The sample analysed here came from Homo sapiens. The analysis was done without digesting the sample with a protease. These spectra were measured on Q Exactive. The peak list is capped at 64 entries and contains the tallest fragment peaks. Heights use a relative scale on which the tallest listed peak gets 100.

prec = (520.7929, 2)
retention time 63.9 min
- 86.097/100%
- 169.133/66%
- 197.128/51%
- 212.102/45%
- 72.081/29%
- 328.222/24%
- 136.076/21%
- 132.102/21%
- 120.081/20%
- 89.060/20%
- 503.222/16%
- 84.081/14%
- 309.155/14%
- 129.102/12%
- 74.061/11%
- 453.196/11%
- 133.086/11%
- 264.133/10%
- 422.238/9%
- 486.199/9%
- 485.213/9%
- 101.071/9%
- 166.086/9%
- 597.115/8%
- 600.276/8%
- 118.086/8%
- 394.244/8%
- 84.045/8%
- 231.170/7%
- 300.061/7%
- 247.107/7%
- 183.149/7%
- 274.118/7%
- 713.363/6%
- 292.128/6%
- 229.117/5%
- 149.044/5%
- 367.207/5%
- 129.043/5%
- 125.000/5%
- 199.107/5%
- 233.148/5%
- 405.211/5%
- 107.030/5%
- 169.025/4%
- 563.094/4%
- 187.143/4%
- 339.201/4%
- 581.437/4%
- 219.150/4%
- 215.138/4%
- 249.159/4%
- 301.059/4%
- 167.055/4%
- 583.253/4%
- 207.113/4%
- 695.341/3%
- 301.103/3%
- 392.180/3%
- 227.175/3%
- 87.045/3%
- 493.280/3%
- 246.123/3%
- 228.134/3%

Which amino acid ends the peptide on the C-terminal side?
It is leucine or isoleucine (L/I).

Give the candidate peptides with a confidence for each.
QYPNPLPVL (99%)

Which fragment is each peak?
132.102 (y1), 231.170 (y2), 328.222 (y3), 292.128 (b2), 503.222 (b4), 600.276 (b5), 713.363 (b6), 274.118 (b2-H2O), 485.213 (b4-H2O), 486.199 (b4-NH3), 583.253 (b5-NH3), 101.071 (a1), 264.133 (a2), 309.155 (int. PNP), 422.238 (int. PNPL), 72.081 (immonium V), 84.045 (immonium Q-NH3), 86.097 (immonium L/I), 136.076 (immonium Y)

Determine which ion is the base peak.
The ion immonium L/I gives the peak at m/z 86.097; it corresponds to the immonium ion of leucine or isoleucine.

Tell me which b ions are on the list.
b2, b4, b5 and b6.

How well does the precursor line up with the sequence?
The theoretical value, m/z 520.7924, yields a relative error of +1.0 ppm.

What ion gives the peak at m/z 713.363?
The ion observed at m/z 713.363 is b6. It represents the first 6 residues (QYPNPL), charge 1+.